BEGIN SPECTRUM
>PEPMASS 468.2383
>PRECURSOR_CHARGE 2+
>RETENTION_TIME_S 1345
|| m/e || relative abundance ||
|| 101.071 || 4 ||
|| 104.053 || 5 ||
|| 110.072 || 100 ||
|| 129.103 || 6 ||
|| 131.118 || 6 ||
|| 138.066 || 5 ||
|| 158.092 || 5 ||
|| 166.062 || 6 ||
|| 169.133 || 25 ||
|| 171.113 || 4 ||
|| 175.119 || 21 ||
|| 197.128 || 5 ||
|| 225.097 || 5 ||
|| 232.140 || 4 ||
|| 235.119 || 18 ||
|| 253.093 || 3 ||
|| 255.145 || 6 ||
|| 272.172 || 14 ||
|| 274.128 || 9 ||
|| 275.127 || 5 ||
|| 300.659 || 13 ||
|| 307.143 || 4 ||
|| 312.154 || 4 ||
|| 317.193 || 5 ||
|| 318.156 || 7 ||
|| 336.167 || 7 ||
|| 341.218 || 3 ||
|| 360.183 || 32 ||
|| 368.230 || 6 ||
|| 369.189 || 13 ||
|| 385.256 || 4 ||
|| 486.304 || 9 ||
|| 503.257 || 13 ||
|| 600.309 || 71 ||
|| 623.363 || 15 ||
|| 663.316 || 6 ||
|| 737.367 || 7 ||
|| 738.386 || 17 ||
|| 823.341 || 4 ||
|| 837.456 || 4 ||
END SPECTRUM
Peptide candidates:
1. TPHPGEAAR | 99%
Modified residues: none | Precursor error: -0.0 ppm | Bonds covered: 5 of 8 | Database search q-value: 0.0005 | Neutral mass: 934.462 Da | Termini: one end was not made by the enzyme | Order taken from the database: T1-P2, G5-E6
Assignments: 110.072: immonium H; 600.309: y6; 360.183: y7-H2O++; 175.119: y1; 235.119: int PH; 369.189: y7++; 503.257: y5; 300.659: y6++; 318.156: b3-H2O; 737.367: y7; 336.167: b3; 317.193: y3; 158.092: y1-NH3; 171.113: a2

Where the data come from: The protease used was trypsin. Fragment spectra were generated by HCD and measured on Q Exactive HF.